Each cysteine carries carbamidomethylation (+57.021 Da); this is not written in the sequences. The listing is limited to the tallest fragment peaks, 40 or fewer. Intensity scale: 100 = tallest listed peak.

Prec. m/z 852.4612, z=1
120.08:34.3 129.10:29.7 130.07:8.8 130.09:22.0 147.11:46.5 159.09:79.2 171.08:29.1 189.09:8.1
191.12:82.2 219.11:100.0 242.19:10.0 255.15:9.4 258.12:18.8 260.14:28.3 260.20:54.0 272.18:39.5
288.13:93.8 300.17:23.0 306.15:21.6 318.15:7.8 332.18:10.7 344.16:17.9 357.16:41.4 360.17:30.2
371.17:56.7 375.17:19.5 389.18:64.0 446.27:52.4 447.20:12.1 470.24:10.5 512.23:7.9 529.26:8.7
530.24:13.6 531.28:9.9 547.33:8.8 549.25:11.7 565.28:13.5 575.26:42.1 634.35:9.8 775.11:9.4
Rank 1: AFSTWLK
Estimated probability: 0.99
Mods: none
Mass error: -0.3 ppm
Matched intensity: 77%
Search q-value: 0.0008
Organism: Mus musculus
Ion assignments: 120.08 F immonium; 129.10 y1-H2O; 147.11 y1; 159.09 W immonium; 171.08 int(ST-H2O); 189.09 int(ST); 191.12 a2; 219.11 b2; 242.19 y2-H2O; 260.14 int(TW-CO); 260.20 y2; 272.18 int(WL-CO); 288.13 int(TW); 300.17 int(WL); 306.15 b3; 357.16 int(STW-H2O); 375.17 int(STW); 389.18 b4-H2O; 446.27 y3; 547.33 y4; 575.26 b5-H2O; 634.35 y5

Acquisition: The origin of the sample is Mus musculus. Digestion enzyme: trypsin. Note that the instrument was Q Exactive HF.